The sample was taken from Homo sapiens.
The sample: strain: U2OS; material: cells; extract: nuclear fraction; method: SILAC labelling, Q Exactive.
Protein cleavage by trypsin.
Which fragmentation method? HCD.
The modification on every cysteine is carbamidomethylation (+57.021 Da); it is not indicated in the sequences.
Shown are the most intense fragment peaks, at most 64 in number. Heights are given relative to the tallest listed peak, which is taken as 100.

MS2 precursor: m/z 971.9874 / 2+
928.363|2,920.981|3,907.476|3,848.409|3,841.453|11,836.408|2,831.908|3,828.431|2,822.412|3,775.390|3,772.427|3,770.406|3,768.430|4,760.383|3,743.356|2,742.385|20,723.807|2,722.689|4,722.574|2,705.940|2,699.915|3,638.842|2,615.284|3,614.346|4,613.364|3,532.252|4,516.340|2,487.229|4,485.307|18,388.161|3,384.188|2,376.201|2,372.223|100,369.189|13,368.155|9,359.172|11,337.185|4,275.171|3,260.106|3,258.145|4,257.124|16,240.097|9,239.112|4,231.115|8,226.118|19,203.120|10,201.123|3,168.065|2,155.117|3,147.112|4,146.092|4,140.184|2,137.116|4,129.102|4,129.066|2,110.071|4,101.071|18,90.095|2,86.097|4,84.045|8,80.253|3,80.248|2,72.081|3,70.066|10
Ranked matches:
1) VMQQQQQTTQQQ(deam)LPQK - doubtful, 25%
2) VMQQQQQ(deam)TTQQQLPQK - doubtful, 20%
3) VMQQQQQTTQQ(deam)QLPQK - doubtful, 20%
4) VMQQQQQTTQ(deam)QQLPQK - doubtful, 20%
Localization is not certain.
Source protein: Splicing factor 3A subunit 1 (SF3A1, Q15459); Protein positions: 116-131; Taxon: Homo sapiens; Observed mass: 1941.960 Da
Annotation under the best match:
928.363|2 none,920.981|3 none,907.476|3 none,848.409|3 y14-NH3(2+),841.453|11 none,836.408|2 none,831.908|3 none,828.431|2 none,822.412|3 none,775.390|3 none,772.427|3 none,770.406|3 none,768.430|4 none,760.383|3 none,743.356|2 b6,742.385|20 none,723.807|2 none,722.689|4 none,722.574|2 none,705.940|2 none,699.915|3 none,638.842|2 none,615.284|3 b5,614.346|4 y5,613.364|3 none,532.252|4 none,516.340|2 none,487.229|4 b4,485.307|18 y4,388.161|3 int. MQQ,384.188|2 none,376.201|2 none,372.223|100 y3,369.189|13 none,368.155|9 none,359.172|11 b3,337.185|4 none,275.171|3 y2,260.106|3 int. MQ,258.145|4 y2-NH3,257.124|16 int. QQ,240.097|9 none,239.112|4 none,231.115|8 b2,226.118|19 int. PQ,203.120|10 a2,201.123|3 none,168.065|2 none,155.117|3 none,147.112|4 y1,146.092|4 none,140.184|2 none,137.116|4 none,129.102|4 y1-H2O,129.066|2 none,110.071|4 none,101.071|18 Q immonium,90.095|2 none,86.097|4 L/I immonium,84.045|8 Q-NH3 immonium,80.253|3 none,80.248|2 none,72.081|3 V immonium,70.066|10 P immonium